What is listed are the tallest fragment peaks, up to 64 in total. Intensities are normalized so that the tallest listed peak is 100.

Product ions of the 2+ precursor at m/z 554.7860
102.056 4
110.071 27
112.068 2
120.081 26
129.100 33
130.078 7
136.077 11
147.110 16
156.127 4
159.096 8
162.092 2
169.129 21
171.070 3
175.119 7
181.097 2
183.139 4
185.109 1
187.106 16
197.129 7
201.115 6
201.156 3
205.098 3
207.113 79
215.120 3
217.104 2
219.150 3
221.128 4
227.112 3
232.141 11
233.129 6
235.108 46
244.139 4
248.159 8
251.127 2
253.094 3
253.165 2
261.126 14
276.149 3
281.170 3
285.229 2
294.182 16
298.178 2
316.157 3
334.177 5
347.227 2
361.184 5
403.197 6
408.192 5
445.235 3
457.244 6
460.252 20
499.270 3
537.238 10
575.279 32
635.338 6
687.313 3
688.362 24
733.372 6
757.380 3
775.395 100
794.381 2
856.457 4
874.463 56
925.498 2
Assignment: SFVSIDVEGR (almost certain, 99%)
Mods: none
Elemental formula: C48H77N13O17
Explained intensity: 58%
Cleavages seen: 8 of 9
Order taken from the database: S1-F2
Marked peaks: 175.12 = y1, 232.14 = y2, 361.18 = y3, 460.25 = y4, 575.28 = y5, 688.36 = y6, 775.40 = y7, 874.46 = y8, 235.11 = b2, 334.18 = b3, 757.38 = y7-H2O, 856.46 = y8-H2O, 403.20 = b4-H2O, 207.11 = a2, 102.06 = imm E, 120.08 = imm F

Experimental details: Digestion was done with trypsin.